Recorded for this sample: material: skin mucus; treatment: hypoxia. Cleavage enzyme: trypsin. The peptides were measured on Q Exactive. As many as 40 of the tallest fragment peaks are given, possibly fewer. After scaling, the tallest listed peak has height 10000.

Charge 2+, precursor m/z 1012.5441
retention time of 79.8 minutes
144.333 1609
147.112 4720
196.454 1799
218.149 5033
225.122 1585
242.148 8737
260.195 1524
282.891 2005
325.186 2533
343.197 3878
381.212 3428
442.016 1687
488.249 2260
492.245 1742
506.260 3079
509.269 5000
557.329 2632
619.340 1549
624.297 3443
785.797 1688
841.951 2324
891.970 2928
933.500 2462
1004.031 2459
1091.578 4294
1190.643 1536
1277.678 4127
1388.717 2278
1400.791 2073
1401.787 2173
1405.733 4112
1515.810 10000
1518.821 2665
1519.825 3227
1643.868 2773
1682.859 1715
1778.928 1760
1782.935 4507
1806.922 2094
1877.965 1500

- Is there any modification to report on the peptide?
  None to report.

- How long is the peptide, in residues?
  The peptide has 17 residues.

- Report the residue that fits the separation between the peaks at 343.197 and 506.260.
  Here the gap is 163.063, a match for tyrosine (Y) with its residue mass of 163.063.

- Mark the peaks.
  y1 +K	147.112
y2 +A	218.149
y3 +Y	381.212
y4 +Q	509.269
y5 +D	624.297
y8 +PIV	933.500
y10 +TR	1190.643
y11 +S	1277.678
y12 +Q	1405.733
y13 +L	1518.821
y15 +TY	1782.935
y15++	891.970
b2 +IQ	242.148
b3 +T	343.197
b4 +Y	506.260
b5 +L	619.340
b9	1091.578
b12 +PIV	1400.791
b13 +D	1515.810
b14 +Q	1643.868
b15 +Y	1806.922
b16 +A	1877.965
y4-NH3	492.245
y12-NH3	1388.717
b2-NH3	225.122
b3-H2O	325.186
b4-H2O	488.249
a15	1778.928
parent-NH3++	1004.031
b12 isotope	1401.787
y13 isotope	1519.825

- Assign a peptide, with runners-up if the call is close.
  IQTYLQSTRPIVDQYAK (0.99)

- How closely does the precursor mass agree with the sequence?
  The calculated m/z comes out at 1012.5442, for an error of -0.1 ppm.